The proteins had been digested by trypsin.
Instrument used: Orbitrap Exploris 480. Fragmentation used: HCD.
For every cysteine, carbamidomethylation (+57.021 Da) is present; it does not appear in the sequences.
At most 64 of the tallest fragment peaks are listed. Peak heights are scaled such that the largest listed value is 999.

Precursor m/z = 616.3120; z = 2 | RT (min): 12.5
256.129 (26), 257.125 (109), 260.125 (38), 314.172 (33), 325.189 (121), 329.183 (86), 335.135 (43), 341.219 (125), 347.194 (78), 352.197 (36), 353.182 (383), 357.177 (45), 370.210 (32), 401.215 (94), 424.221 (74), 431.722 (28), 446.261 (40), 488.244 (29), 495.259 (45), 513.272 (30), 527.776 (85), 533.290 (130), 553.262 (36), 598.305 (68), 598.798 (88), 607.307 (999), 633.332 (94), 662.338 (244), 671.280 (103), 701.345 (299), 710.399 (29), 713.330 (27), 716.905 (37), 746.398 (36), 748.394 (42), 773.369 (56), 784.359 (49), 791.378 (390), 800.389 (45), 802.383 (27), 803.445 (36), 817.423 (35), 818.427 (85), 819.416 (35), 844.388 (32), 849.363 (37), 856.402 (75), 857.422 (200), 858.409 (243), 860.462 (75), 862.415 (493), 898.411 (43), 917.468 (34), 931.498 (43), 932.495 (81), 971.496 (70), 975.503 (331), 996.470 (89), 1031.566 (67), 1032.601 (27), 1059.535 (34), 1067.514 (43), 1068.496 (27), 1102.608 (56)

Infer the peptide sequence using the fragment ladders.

The neutral mass of the precursor (m/z 616.3120, 2+) is 1230.609 Da.

Reading the y ions from the C-terminus, with water plus a proton (19.018) as the start:
y? 347.194: +328.176 = an unresolved gap
y? 446.261: +99.067 = V
y? 533.290: +87.029 = S
y? 662.338: +129.048 = E
y? 791.378: +129.040 = E
y? 862.415: +71.037 = A
y? 975.503: +113.088 = L/I
Last y -> MH+ (whole peptide): 256.11 = a mass that would fit Q + Q

b series, read from the N-terminus, beginning at a proton (1.007):
b2 257.125: +256.118 = a mass that would fit Q + Q
b3 370.210: +113.085 = L/I

So far the sequence reads {256.118}LAEESV{328.176}, with masses in place of the unread parts. Read L as L or I.

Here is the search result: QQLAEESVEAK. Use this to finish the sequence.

256.118 = QQ (calculated 256.117)
328.176 = EAK (calculated 328.175)
Whole peptide: calculated 1230.609 Da, measured 1230.609.

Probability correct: 99%
What each peak is:
| m/z | ion |
|---|---|
| 257.125 | b2 |
| 314.172 | internal LAE |
| 329.183 | y3-H2O |
| 347.194 | y3 |
| 352.197 | b3-H2O |
| 353.182 | b3-NH3 |
| 370.210 | b3 |
| 424.221 | b4-NH3 |
| 446.261 | y4 |
| 488.244 | y9++ |
| 533.290 | y5 |
| 553.262 | b5-NH3 |
| 607.307 | p-H2O++ |
| 662.338 | y6 |
| 773.369 | y7-H2O |
| 791.378 | y7 |
| 862.415 | y8 |
| 975.503 | y9 |
| 996.470 | b9-H2O |
| 1067.514 | b10-H2O |
| 1068.496 | b10-NH3 |